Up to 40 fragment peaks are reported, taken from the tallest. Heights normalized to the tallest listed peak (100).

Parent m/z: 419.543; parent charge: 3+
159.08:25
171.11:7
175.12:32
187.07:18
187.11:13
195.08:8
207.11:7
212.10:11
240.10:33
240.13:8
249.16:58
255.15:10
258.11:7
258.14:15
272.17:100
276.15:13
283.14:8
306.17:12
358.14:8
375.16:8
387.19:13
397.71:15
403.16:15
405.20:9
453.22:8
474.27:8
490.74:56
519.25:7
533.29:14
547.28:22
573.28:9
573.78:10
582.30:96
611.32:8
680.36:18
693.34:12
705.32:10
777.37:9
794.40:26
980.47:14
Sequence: YLGENFKEEK
Confidence: very high
Mods: none
Calculated monoisotopic mass: 1255.6085 Da
Organism: Aquifex aeolicus
Measured neutral mass: 1255.607 Da
Order not shown by the fragments: G3-E4, E9-K10
Peak annotations: y2 (276.15); y3 (405.20); y4 (533.29); y5 (680.36); y6 (794.40); y6^2+ (397.71); y8 (980.47); y8^2+ (490.74); y9^2+ (547.28); y2-18 (258.14); y3-18 (387.19); y6-17 (777.37); y7-18^2+ (453.22); a2 (249.16); ENFK internal (519.25)

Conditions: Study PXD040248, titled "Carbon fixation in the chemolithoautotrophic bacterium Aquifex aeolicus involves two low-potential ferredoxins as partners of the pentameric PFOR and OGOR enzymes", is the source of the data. The sample originates from Aquifex aeolicus. Experimental condition: strain: VF5; material: cells; medium: SME mineral medium with thiosulfate under H2/CO2; time: late exponential phase; extract: total protein extract (5% SDS), S-Trap digestion. The proteins were cleaved with trypsin. MS instrument: Q Exactive | fragmentation: HCD.